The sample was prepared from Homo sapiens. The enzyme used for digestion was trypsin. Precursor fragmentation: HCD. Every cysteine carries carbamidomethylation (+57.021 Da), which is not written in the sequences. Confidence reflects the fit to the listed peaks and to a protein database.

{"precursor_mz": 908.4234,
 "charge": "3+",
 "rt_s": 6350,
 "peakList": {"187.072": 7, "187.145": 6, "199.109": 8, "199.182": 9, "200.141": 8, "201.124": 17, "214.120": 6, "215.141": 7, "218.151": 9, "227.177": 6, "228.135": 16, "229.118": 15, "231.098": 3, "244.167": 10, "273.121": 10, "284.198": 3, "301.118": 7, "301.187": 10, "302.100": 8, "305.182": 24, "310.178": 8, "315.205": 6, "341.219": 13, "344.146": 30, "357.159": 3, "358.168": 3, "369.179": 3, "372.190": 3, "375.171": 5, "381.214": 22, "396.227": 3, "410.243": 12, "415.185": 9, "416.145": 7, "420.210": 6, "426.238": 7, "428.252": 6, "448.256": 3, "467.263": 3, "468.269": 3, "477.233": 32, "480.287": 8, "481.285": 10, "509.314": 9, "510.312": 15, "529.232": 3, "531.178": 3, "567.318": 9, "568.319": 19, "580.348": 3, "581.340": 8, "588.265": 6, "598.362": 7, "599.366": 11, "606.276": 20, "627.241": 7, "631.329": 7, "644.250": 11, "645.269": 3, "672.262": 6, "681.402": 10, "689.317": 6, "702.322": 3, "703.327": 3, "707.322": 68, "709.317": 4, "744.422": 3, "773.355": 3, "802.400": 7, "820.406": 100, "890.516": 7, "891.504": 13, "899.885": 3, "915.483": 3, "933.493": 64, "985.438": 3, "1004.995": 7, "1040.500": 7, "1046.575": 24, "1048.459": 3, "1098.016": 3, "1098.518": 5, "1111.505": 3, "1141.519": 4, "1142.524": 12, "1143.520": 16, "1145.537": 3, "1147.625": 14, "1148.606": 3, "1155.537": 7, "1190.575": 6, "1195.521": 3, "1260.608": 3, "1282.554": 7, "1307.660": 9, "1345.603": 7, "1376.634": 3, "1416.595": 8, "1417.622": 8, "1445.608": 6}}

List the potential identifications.
LDDANDAGGRNSTECTLILTEGDSAK (prob. 99%)

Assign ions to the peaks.
218.151 → y2
305.182 → y3
420.210 → y4
477.233 → y5
606.276 → y6
707.322 → y7
820.406 → y8
933.493 → y9
1046.575 → y10
1147.625 → y11
1307.660 → y12
1004.995 → y19^2
1040.500 → y20^2
1098.016 → y21^2
1190.575 → y23^2
229.118 → b2
344.146 → b3
415.185 → b4
529.232 → b5
644.250 → b6
985.438 → b10
1416.595 → b14
200.141 → y2-H2O
588.265 → y6-H2O
689.317 → y7-H2O
802.400 → y8-H2O
915.483 → y9-H2O
1143.520 → b22-H2O^2
201.124 → a2
187.072 → int. DA
187.145 → int. TL-CO
199.182 → int. LI-CO
215.141 → int. TL
227.177 → int. LI
231.098 → int. TE
301.118 → int. DAN
302.100 → int. DDA
357.159 → int. CTL-H2O
375.171 → int. CTL
416.145 → int. DDAN
1098.518 → y21^2 iso1

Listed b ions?
b2, b3, b4, b5, b6, b10 and b14.

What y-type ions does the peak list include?
y2, y3, y4, y5, y6, y7, y8, y9, y10, y11, y12, y19, y20, y21 and y23.